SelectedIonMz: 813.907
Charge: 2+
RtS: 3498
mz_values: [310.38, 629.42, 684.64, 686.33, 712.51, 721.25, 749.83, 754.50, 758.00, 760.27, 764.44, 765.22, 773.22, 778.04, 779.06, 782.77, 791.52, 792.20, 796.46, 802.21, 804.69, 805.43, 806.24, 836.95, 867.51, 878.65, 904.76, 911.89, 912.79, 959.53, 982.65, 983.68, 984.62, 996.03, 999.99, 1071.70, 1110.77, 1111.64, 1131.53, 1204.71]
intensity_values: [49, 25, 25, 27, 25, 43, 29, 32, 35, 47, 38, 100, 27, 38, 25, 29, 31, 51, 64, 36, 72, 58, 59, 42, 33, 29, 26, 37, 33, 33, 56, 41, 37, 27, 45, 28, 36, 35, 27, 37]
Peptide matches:
#1 VSNSEKDIMAEIYK (99%)
Theoretical neutral mass: 1625.7971 Da; Share of listed intensity explained: 23%; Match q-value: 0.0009; Protein: Cathepsin B (CTSB, P07858); Position in protein: 232-245; Termini: one end was not made by the enzyme; Stretches of unproven order: N3-E5, M9-E11, Y13-K14
What each peak is: y2 (310.38), y12++ (721.25), y6 (754.50), y13++ (764.44), y7 (867.51), y8 (982.65), y8 M+1 (983.68), y9 (1110.77), b11 (1204.71)

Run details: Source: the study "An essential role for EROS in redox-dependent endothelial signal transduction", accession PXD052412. Source species: Homo sapiens. Conditions of this sample: strain: HUVEC; material: cells. The digest was prepared with trypsin. Tandem mass spectra were obtained on LTQ Orbitrap Elite by means of CID fragmentation. Fragments were measured at unit resolution, so match them within 0.5 m/z.